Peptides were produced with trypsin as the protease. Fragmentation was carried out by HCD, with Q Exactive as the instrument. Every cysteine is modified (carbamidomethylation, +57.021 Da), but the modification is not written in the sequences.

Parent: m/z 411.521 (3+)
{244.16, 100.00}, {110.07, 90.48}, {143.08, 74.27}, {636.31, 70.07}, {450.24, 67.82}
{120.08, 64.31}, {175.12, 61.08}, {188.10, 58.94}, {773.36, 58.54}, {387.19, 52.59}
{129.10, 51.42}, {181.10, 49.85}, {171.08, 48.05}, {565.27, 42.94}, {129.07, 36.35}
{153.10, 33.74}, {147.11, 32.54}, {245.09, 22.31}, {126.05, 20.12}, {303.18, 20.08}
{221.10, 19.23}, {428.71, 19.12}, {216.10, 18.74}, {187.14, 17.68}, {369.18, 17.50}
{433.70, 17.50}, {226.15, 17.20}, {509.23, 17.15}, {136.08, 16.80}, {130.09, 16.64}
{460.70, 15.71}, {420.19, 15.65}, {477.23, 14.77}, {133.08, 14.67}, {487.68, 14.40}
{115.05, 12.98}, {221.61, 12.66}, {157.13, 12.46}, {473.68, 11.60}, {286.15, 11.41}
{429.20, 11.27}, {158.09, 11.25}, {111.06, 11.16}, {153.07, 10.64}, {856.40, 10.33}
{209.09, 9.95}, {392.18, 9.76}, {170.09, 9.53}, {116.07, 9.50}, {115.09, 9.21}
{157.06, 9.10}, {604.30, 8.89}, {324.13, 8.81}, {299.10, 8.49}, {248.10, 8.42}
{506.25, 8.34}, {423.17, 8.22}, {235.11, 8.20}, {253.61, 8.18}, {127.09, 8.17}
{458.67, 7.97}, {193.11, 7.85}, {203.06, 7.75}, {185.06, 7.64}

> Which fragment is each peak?
y1 +R = 175.12, y2 +Q = 303.18, y3 +F = 450.24, y4 +D = 565.27, y5 +A = 636.31, y6 +H = 773.36, y6^2 = 387.19, y7^2 +M[+15.9949] = 460.70, y8^2 +P = 509.23, b2 +NT = 216.10, y1-17 = 158.09, y2-17 = 286.15, y7-64 = 856.40, y7-64^2 = 428.71, y8-64^2 = 477.23, a2 = 188.10, internal-PM[+15.9949] = 245.09, internal-HAD = 324.13, immonium H = 110.07, immonium F = 120.08

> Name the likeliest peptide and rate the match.
NTPM[+15.9949]HADFQR
Match probability: 99%

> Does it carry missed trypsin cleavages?
No missed sites.

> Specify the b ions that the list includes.
b2.

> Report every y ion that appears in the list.
y1, y2, y3, y4, y5, y6, y7 and y8.

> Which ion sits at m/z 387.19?
What appears at m/z 387.19 is y6^2, namely the last 6 residues (HADFQR), charge 2+.